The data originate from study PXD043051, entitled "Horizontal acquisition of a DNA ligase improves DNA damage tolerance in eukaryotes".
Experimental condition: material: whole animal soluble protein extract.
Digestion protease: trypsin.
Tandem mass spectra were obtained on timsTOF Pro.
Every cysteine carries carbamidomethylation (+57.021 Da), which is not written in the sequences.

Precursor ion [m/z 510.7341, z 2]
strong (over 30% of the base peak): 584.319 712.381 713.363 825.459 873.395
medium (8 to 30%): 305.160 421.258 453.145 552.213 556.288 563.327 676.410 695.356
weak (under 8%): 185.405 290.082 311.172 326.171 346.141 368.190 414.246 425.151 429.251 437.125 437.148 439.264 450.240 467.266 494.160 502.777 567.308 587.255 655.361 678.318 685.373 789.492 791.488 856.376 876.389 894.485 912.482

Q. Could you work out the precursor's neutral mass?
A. 1019.454 Da, i.e. (m/z − 1.00728) × 2.

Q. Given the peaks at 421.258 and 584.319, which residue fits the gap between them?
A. Delta = 163.061; match: tyrosine (Y) (residue mass 163.063).

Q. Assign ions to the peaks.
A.
421.258	y3
584.319	y4
713.363	y5
873.395	y6
437.148	b3
305.160	y2-17
695.356	y5-18
856.376	y6-17
290.082	internal CE
453.145	internal CEY
552.213	internal CEYV

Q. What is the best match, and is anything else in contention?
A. FCEYVFR
Conf.: very high, 98%